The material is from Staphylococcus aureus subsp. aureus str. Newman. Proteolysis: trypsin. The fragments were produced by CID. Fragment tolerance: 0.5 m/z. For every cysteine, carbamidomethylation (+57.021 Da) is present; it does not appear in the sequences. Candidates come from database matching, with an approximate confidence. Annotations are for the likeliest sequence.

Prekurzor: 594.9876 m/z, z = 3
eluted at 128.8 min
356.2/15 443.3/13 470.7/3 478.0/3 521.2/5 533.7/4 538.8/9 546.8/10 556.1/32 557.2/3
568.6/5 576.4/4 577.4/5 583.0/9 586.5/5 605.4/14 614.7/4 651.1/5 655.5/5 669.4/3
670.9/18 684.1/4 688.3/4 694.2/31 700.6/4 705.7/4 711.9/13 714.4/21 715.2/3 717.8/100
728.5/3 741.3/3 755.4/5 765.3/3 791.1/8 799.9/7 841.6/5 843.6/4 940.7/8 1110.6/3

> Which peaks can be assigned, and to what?
mz,ion
356.2,y3
443.3,y4
556.1,b11-H2O(2+) or y5
605.4,b12-H2O(2+)
614.7,b12(2+)
655.5,y6
670.9,b13(2+)
714.4,b14(2+)
728.5,b7
841.6,b8
843.6,y8
940.7,b9

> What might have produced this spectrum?
AIADEDLLVTSVLSGNR[+10.0083] (99%)

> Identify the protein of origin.
Aconitate hydratase A (acnA, P63433), residues 526 to 542.